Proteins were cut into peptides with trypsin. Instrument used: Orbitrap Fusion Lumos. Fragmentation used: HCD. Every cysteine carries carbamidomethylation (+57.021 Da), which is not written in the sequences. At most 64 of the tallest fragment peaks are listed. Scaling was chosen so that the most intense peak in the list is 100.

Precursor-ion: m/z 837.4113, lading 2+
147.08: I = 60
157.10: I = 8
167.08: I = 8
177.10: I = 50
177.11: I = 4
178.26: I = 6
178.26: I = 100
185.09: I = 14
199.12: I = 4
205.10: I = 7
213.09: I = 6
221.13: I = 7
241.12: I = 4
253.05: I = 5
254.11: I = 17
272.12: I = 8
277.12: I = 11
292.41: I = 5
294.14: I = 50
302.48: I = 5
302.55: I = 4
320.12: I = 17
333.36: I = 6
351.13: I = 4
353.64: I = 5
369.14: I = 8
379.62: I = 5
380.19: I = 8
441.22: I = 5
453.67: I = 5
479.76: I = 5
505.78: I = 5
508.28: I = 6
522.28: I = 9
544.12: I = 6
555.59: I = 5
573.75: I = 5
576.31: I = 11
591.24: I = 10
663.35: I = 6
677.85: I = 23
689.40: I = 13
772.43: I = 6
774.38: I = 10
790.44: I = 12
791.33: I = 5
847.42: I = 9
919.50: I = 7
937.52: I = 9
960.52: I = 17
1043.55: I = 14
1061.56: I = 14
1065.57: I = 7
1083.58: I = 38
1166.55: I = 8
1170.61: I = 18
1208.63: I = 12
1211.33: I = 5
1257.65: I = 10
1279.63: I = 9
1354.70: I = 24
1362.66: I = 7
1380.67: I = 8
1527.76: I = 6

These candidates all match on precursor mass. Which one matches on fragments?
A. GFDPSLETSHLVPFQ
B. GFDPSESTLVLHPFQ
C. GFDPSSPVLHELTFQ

Which one? C, GFDPSSPVLHELTFQ. The b and y ion matches total 10 for A, 10 for B and 16 for C.

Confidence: 0.99
Ions assigned: 147.08 y1; 294.14 y2; 508.28 y4; 774.38 y6; 1083.58 y9; 1170.61 y10; 1257.65 y11; 1354.70 y12; 677.85 y12^2; 205.10 b2; 320.12 b3; 591.24 b6; 1166.55 b11; 1279.63 b12; 1380.67 b13; 1527.76 b14; 277.12 y2-17; 1065.57 y9-18; 1362.66 b13-18; 177.10 a2; 157.10 PS-28 internal; 167.08 PS-18 internal; 185.09 PS internal; 213.09 DP internal; 254.11 PSS-18 internal; 272.12 PSS internal; 380.19 LHE internal; 576.31 PVLHE internal; 689.40 PVLHEL internal